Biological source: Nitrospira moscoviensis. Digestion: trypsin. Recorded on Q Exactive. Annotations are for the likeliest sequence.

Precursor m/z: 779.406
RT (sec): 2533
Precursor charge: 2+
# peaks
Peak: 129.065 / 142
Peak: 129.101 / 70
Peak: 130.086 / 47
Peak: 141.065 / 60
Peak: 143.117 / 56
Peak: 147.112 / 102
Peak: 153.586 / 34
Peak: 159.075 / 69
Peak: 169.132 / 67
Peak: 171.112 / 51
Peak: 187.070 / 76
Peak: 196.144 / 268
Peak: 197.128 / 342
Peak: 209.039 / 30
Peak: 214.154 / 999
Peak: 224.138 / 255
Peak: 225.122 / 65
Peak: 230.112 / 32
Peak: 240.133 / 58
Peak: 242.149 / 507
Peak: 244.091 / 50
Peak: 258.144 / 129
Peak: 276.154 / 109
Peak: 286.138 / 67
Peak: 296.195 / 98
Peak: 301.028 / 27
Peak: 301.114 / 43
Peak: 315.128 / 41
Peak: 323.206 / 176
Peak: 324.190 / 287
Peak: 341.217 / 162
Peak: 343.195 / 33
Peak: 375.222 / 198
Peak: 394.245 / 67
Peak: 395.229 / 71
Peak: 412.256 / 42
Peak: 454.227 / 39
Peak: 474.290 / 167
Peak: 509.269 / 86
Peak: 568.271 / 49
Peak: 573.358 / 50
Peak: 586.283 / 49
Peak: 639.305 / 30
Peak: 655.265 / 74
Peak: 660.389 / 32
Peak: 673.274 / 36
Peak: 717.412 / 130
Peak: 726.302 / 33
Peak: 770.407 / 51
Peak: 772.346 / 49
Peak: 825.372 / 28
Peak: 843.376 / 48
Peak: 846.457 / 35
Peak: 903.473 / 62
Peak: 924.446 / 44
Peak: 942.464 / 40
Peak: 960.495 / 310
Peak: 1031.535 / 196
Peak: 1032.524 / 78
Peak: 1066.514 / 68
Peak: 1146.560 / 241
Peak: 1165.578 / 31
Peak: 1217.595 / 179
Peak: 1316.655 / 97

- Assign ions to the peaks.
  129.07 is internal AG | 129.10 is y1-H2O | 130.09 is y1-NH3 | 143.12 is internal VA-CO | 147.11 is y1 | 159.08 is internal AN[+0.9840]-CO | 171.11 is internal VA | 187.07 is internal AN[+0.9840] | 214.15 is a2 | 224.14 is b2-H2O | 225.12 is b2-NH3 | 242.15 is b2 | 244.09 is internal N[+0.9840]AG | 258.14 is y2-H2O | 276.15 is y2 | 286.14 is internal VAN[+0.9840] | 301.11 is internal N[+0.9840]AGG | 315.13 is internal AN[+0.9840]AG | 323.21 is b3-H2O | 324.19 is b3-NH3 | 341.22 is b3 | 343.20 is internal GSVV | 375.22 is y3 | 394.25 is b4-H2O | 395.23 is b4-NH3 | 412.26 is b4 | 474.29 is y4 | 509.27 is b5-H2O | 573.36 is y5 | 660.39 is y6 | 717.41 is y7 | 770.41 is prec-H2O²⁺ | 846.46 is y8 | 903.47 is y9 | 960.50 is y10 | 1031.54 is y11 | 1066.51 is b12-H2O | 1146.56 is y12 | 1165.58 is b13-H2O | 1217.60 is y13 | 1316.66 is y14

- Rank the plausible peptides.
  QIVAN[+0.9840]AGGEGSVVVEK
ID confidence: near certain, 99%

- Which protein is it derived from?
  Chaperonin GroEL (groEL, A0A0K2G9S5), residues 451 to 466.

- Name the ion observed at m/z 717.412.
  The ion y7 gives the peak at m/z 717.412; it corresponds to the last 7 residues (GSVVVEK), charge 1+.

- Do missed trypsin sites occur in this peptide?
  Count: 0.